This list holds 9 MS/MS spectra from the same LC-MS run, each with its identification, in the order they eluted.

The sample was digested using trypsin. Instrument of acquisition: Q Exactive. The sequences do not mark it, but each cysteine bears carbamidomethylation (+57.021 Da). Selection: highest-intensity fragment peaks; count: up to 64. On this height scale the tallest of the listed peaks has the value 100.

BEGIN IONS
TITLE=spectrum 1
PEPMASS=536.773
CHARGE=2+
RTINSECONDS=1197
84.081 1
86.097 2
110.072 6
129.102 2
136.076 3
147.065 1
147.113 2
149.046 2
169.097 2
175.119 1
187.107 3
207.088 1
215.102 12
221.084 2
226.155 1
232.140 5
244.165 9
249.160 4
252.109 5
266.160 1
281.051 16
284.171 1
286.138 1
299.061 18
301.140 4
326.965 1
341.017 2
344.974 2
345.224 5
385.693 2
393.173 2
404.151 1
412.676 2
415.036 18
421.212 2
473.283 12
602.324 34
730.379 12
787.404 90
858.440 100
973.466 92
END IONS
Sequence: VDAGQEQLGR
Confidence: 99%
Competing matches: n/a
Elemental formula: C43H73N15O17
Theoretical neutral mass: 1071.5309 Da
Neutral mass: 1071.531 Da
Labelled peaks: 86.097 immonium L/I | 175.119 y1 | 187.107 a2 | 215.102 b2 | 232.140 y2 | 286.138 b3 | 345.224 y3 | 385.693 y7-NH3 2+ | 421.212 y8-NH3 2+ | 473.283 y4 | 602.324 y5 | 730.379 y6 | 787.404 y7 | 858.440 y8 | 973.466 y9

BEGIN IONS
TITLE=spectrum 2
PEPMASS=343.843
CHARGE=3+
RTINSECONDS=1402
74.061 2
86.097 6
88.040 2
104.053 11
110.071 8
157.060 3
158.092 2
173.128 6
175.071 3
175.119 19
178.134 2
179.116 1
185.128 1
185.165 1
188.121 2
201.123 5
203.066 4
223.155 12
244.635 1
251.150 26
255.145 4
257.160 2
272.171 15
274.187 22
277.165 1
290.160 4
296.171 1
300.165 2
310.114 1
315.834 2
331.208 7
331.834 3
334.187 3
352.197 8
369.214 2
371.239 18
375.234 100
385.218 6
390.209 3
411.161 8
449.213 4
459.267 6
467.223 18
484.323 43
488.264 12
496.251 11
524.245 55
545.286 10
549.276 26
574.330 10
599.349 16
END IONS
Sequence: HLTDGMTVR
Confidence: 99%
Competing matches: n/a
Elemental formula: C42H72N14O14S
Theoretical neutral mass: 1028.5073 Da
Neutral mass: 1028.507 Da
Labelled peaks: 74.061 immonium T | 86.097 immonium L/I | 88.040 immonium D | 104.053 immonium M | 110.071 immonium H | 158.092 y1-NH3 | 173.128 internal TV-CO | 175.119 y1 | 179.116 y3-H2O 2+ | 188.121 y3 2+ | 201.123 internal TV | 223.155 a2 | 244.635 y4-H2O 2+ | 251.150 b2 | 257.160 y2-NH3 | 274.187 y2 | 334.187 b3-H2O | 352.197 b3 | 375.234 y3 | 449.213 b4-H2O | 467.223 b4 | 488.264 y4-H2O | 496.251 a5 | 524.245 b5 | 545.286 y5-H2O

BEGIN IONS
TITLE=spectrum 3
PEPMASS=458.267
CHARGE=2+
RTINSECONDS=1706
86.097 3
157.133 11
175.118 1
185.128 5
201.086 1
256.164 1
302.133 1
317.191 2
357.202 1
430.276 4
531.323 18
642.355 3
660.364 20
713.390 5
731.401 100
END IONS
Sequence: AIAETLAAR
Confidence: 99%
Competing matches: n/a
Elemental formula: C39H70N12O13
Theoretical neutral mass: 914.5185 Da
Neutral mass: 914.519 Da
Labelled peaks: 86.097 immonium L/I | 157.133 a2 | 175.118 y1 | 185.128 b2 | 201.086 internal AE | 256.164 b3 | 302.133 internal AET | 317.191 y3 | 357.202 y7-H2O 2+ | 430.276 y4 | 531.323 y5 | 642.355 y6-H2O | 660.364 y6 | 713.390 y7-H2O | 731.401 y7

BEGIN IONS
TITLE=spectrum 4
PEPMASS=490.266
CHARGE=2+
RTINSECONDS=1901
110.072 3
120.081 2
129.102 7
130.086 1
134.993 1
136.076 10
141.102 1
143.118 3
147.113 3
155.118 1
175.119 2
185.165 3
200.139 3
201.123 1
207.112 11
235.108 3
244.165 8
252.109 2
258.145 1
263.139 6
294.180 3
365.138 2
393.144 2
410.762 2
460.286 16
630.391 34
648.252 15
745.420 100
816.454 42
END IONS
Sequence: YADGISVVR
Confidence: 98%
Competing matches: n/a
Elemental formula: C43H70N12O14
Theoretical neutral mass: 978.5134 Da
Neutral mass: 978.517 Da
Labelled peaks: 136.076 immonium Y | 175.119 y1 | 201.123 internal IS | 207.112 a2 | 235.108 b2 | 258.145 internal GIS | 460.286 y4 | 630.391 y6 | 745.420 y7 | 816.454 y8

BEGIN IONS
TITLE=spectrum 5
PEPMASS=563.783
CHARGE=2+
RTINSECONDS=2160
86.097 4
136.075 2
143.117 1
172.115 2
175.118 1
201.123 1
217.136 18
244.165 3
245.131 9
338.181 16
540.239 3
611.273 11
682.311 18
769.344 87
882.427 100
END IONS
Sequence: MIISAASDYR
Confidence: 99%
Competing matches: n/a
Elemental formula: C48H79N13O16S
Theoretical neutral mass: 1125.5488 Da
Neutral mass: 1125.551 Da
Labelled peaks: 86.097 immonium L/I | 136.075 immonium Y | 175.118 y1 | 201.123 internal IS | 217.136 a2 | 245.131 b2 | 338.181 y2 | 540.239 y4 | 611.273 y5 | 682.311 y6 | 769.344 y7 | 882.427 y8

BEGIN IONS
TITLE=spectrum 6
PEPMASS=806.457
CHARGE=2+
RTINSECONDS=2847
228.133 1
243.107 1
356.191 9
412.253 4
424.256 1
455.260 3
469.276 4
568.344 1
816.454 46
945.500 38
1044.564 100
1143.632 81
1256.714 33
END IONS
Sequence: INQLVVEPTLQTTR
Confidence: 90%
Competing matches: n/a
Elemental formula: C70H122N20O23
Theoretical neutral mass: 1610.8992 Da
Neutral mass: 1610.899 Da
Labelled peaks: 228.133 b2 | 243.107 internal NQ | 356.191 b3 | 455.260 internal NQLV | 469.276 b4 | 568.344 b5 | 816.454 y7 | 945.500 y8 | 1044.564 y9 | 1143.632 y10 | 1256.714 y11

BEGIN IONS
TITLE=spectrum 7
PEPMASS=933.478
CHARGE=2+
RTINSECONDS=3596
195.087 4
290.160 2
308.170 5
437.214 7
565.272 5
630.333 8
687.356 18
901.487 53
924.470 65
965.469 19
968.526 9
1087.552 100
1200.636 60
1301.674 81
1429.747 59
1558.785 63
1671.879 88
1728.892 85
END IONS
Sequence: HGLEQTIADTLGPGGIMR
Confidence: 99%
Competing matches: n/a
Elemental formula: C79H132N24O26S
Theoretical neutral mass: 1864.9465 Da
Neutral mass: 1864.941 Da
Labelled peaks: 195.087 b2 | 290.160 b3-H2O | 308.170 b3 | 437.214 b4 | 565.272 b5 | 630.333 y6 | 687.356 y7 | 901.487 y9 | 924.470 parent-H2O 2+ | 965.469 b9 | 1087.552 y11 | 1200.636 y12 | 1301.674 y13 | 1429.747 y14 | 1558.785 y15 | 1671.879 y16 | 1728.892 y17

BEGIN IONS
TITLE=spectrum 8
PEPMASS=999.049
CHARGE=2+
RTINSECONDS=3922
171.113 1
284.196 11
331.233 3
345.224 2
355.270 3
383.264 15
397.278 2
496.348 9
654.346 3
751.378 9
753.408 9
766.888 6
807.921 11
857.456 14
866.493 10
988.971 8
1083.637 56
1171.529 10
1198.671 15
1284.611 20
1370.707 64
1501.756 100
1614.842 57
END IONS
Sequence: AVIVIMGDDPKEDLAVLAK
Confidence: 90%
Competing matches: n/a
Elemental formula: C89H153N21O28S
Theoretical neutral mass: 1996.0915 Da
Neutral mass: 1996.083 Da
Labelled peaks: 171.113 b2 | 284.196 b3 | 331.233 y3 | 355.270 a4 | 383.264 b4 | 397.278 internal LAVL | 496.348 b5 | 654.346 internal PKEDLA | 751.378 y14 2+ | 807.921 y15 2+ | 857.456 y16 2+ | 1083.637 y10 | 1198.671 y11 | 1370.707 y13 | 1501.756 y14 | 1614.842 y15

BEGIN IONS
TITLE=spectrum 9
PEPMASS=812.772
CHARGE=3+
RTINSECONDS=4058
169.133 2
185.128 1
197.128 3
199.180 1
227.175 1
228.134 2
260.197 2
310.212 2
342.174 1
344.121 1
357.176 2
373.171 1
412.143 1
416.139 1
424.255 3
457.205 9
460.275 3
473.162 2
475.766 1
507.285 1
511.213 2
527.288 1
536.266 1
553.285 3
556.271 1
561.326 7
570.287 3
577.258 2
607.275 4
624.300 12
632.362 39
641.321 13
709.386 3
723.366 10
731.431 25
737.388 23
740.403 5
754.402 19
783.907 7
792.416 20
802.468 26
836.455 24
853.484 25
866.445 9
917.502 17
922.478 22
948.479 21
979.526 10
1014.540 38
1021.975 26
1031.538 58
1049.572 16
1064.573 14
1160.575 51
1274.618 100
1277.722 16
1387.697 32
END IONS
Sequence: ALLDNNIVPVINENDAVATAEIK
Confidence: 99%
Competing matches: n/a
Elemental formula: C106H178N28O37
Theoretical neutral mass: 2435.2908 Da
Neutral mass: 2435.294 Da
Labelled peaks: 169.133 internal VP-CO | 185.128 b2 | 197.128 internal VP | 199.180 internal LL-CO | 227.175 internal LL | 228.134 internal NI | 260.197 y2 | 310.212 internal IVP | 342.174 internal NNI | 344.121 internal DNN | 357.176 internal INE | 373.171 internal ATAE | 424.255 internal NIVP | 457.205 internal LDNN | 460.275 y4 | 473.162 internal NEND | 527.288 b5 | 561.326 y5 | 624.300 b6-NH3 | 632.362 y6 | 641.321 b6 | 731.431 y7 | 737.388 b7-NH3 | 754.402 b7 | 783.907 y15-NH3 2+ | 792.416 y15 2+ | 802.468 y8 | 836.455 b8-NH3 | 853.484 b8 | 917.502 y9 | 1031.538 y10 | 1160.575 y11 | 1274.618 y12 | 1387.697 y13